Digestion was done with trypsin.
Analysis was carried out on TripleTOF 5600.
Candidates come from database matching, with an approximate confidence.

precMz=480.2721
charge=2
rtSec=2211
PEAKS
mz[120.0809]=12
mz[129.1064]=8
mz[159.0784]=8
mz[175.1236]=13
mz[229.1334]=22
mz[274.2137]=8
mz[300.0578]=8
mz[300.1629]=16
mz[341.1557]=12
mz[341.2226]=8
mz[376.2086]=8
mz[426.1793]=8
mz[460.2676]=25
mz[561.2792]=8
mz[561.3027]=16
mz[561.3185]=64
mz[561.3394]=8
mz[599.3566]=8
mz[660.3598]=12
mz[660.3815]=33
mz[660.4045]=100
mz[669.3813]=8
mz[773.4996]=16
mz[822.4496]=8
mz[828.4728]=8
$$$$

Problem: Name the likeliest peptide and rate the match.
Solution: DAIVTWVR
Conf.: high, 99%

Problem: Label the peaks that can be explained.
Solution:
  159.08 a2
  175.12 y1
  300.16 b3
  460.27 y3
  561.32 y4
  660.38 y5
  773.50 y6

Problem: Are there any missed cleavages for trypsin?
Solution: Zero.

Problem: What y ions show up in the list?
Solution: y1, y3, y4, y5 and y6.

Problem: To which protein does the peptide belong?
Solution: protein disulfide-isomerase (LOC606418, A0A804R0R2, Zea mays), residues 161 to 168; the same sequence is also encoded elsewhere (other genes: 4).

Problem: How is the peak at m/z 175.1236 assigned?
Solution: The peak at m/z 175.1236 is the ion y1, which here means the last residue (R), charge 1+.